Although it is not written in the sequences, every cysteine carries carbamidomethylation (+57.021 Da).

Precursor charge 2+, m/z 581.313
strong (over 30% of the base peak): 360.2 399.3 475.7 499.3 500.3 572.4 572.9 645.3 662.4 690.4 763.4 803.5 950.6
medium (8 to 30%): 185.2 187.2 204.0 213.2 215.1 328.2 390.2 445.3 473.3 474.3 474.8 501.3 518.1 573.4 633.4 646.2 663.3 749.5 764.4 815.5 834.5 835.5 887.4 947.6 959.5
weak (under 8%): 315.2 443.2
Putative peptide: DVLATYPNIR
Match probability: 99%
Modifications: none
Monoisotopic mass: 1160.6190 Da
Intensity explained: 35%
From protein: Uncharacterized protein (AB1Y20_011202, A0AB34IPS1)
Organism: Prymnesium parvum
Ion assignments:
mz,ion
499.3,y4
662.4,y5
763.4,y6
834.5,y7
947.6,y8
215.1,b2
328.2,b3
399.3,b4
187.2,a2
645.3,b6-H2O or y5-NH3
572.4,precursor-H2O 2+
764.4,y6 M+1
835.5,y7 M+1

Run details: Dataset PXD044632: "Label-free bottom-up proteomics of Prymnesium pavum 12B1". Sample species: Prymnesium parvum. Enzyme: trypsin. Fragmentation was carried out by CID, with Orbitrap Fusion as the instrument. MS2 resolution: low (0.5 m/z tolerance).